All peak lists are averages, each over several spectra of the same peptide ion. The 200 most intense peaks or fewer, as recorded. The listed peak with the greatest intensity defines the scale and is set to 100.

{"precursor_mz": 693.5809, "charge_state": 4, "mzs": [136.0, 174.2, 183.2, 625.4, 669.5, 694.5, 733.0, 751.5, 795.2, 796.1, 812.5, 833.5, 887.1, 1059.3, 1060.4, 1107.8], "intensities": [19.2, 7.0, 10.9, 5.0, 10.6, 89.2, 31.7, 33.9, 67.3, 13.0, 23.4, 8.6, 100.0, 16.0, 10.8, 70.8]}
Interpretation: TVLPFPTENPSSSYNSTHHENERK (90%)
Modifications: none
Monoisotopic mass: 2770.2947 Da
Bonds covered: 6 of 23
Residues the ladder does not order: T1-F5, T7-N9, P10-S11, S13-H18, H19-K24
Labelled peaks: 887.1 -> y15^2 | 1107.8 -> y19^2 | 795.2 -> y13^2 | 751.5 -> y12^2 | 812.5 -> y6 | 136.0 -> imm Y | 1059.3 -> y18^2 | 183.2 -> b2-H2O

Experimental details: Derived from Zea mays. The technique used to fragment the peptides was HCD. Fragments were measured at unit resolution, so match them within 0.5 m/z.